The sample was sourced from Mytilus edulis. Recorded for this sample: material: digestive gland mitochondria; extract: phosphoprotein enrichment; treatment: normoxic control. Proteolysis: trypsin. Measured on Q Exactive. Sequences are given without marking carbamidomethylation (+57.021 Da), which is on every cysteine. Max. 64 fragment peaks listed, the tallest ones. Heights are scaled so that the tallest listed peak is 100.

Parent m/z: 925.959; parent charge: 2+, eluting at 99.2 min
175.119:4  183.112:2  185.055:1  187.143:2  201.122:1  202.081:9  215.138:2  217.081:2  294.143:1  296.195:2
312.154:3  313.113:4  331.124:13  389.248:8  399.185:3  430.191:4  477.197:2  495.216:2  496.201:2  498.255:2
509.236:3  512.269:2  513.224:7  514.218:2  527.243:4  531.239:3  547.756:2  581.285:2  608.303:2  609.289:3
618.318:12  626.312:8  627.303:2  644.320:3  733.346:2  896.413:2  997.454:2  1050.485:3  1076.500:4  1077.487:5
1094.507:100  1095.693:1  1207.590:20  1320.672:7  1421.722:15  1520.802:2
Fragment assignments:
175.12  y1
183.11  int. VT-H2O
185.06  b2-NH3
187.14  int. TL-CO
201.12  int. VT
202.08  b2
215.14  int. TL
217.08  int. SE
313.11  b3-H2O
331.12  b3
389.25  y3
430.19  b4
477.20  int. PTYD
513.22  b5-H2O
531.24  b5
547.76  y9²⁺
618.32  y5
626.31  b6-H2O
644.32  b6
733.35  y6
896.41  y7
997.45  y8
1076.50  y9-H2O
1077.49  y9-NH3
1094.51  y9
1207.59  y10
1320.67  y11
1421.72  y12
1520.80  y13
Proposed peptides:
  NSEVTLIPTYDNDTLR, probability 99%
Theoretical neutral mass: 1849.9058 Da
Matched intensity: 87%
Bonds covered: 12 of 15
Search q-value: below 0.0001
Neutral mass: 1849.903 Da